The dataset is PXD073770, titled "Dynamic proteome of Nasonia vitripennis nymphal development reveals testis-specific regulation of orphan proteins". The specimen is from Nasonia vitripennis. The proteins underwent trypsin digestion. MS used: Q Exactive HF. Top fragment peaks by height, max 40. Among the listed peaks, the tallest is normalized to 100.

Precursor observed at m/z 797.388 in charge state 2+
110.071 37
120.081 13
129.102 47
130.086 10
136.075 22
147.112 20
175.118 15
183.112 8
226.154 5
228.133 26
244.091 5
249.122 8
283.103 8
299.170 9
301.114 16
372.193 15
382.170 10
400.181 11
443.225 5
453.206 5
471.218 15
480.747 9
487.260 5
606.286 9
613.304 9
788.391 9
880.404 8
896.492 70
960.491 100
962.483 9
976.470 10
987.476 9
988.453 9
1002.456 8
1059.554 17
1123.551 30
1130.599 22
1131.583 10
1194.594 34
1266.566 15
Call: GDAGVAYPATM[Oxidation]AGAGLR
Conf.: fairly confident
Mods: oxidation on M11
Formula: C67H108N20O23S
Calculated monoisotopic mass: 1592.7617 Da
Matched intensity: 58%
Bonds covered: 6 of 16
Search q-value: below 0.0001
Assigned peaks:
mz,ion
175.118,y1
960.491,y10
480.747,y10++
1123.551,y11
1194.594,y12
244.091,b3
301.114,b4
400.181,b5
471.218,b6
896.492,y10-CH4SO
1059.554,y11-CH4SO
283.103,b4-H2O
382.170,b5-H2O
453.206,b6-H2O
443.225,a6
228.133,int AGV
299.170,int AGVA
136.075,imm. Y